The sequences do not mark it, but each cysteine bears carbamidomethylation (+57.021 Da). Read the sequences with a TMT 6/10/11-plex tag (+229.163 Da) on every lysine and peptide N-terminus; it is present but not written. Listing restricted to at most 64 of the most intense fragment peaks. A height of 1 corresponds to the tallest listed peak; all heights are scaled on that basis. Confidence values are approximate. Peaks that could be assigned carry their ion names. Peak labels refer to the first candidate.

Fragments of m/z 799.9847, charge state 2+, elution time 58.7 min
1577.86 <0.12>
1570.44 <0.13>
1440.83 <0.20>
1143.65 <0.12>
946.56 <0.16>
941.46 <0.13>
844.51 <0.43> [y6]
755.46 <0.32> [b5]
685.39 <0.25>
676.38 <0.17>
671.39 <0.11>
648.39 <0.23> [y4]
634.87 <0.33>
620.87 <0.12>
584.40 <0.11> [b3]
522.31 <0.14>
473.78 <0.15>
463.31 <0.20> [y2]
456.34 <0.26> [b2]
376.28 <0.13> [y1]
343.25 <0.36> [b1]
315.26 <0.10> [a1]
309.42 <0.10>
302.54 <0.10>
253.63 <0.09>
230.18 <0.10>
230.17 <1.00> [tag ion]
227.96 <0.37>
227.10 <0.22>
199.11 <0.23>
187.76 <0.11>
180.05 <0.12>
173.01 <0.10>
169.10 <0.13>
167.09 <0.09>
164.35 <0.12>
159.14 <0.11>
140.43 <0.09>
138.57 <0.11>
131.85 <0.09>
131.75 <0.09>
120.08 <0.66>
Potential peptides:
  LLQGNPVGQSK	99%
Molecular formula: C65[13C]8H125N17[15N]2O20
Calculated mass: 1597.9557 Da
Share of listed intensity explained: 38%
From protein: LD15904p (pzg, Q9VP57)
Position in protein: 205-215
Taxon: Drosophila melanogaster
Measured neutral mass: 1597.955 Da
Order not fixed by the main ion series: G4-N5, P6-V7, G8-Q9

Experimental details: This sample is of Drosophila melanogaster origin. Conditions of this sample: material: embryos; time: 18-24 h after egg laying; extract: anti-HA immunoprecipitation; mixed conditions: BRWD3-HA IP and Oregon-R control IP, 3 replicates each. The enzyme used for digestion was trypsin. Spectra were acquired by HCD fragmentation; the instrument was Orbitrap Fusion.